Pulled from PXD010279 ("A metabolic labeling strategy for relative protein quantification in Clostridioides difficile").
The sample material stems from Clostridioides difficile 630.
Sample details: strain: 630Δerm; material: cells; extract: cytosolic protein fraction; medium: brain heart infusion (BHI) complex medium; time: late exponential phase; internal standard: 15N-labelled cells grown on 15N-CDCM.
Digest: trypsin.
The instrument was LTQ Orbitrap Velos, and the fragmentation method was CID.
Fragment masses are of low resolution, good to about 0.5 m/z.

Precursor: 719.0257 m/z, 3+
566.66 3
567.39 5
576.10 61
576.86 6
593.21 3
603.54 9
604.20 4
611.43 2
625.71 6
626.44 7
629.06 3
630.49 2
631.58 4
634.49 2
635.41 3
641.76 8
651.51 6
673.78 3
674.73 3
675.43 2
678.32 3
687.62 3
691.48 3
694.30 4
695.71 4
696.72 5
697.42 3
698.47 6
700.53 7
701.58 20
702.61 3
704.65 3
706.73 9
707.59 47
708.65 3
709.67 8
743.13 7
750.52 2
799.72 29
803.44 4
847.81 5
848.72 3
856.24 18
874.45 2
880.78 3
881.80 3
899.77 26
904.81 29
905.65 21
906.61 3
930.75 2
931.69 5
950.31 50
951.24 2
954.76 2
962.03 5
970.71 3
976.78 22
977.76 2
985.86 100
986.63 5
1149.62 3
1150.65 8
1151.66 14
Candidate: GQATSIIEVAQARDEYFEK, probability 99%
Calculated mass: 2154.0593 Da; Share of listed intensity explained: 40%; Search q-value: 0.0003; From protein: Inositol-5'-monophosphate dehydrogenase (IMP dehydrogenase) (IMPDH) (IMPD) (guaB, Q185K9); Observed mass: 2154.055 Da
Assignments: 799.72 (y13++) | 856.24 (y14++) | 899.77 (y15++) | 950.31 (y16++) | 985.86 (y17++) | 976.78 (y17-H2O++) | 1151.66 (b12-H2O)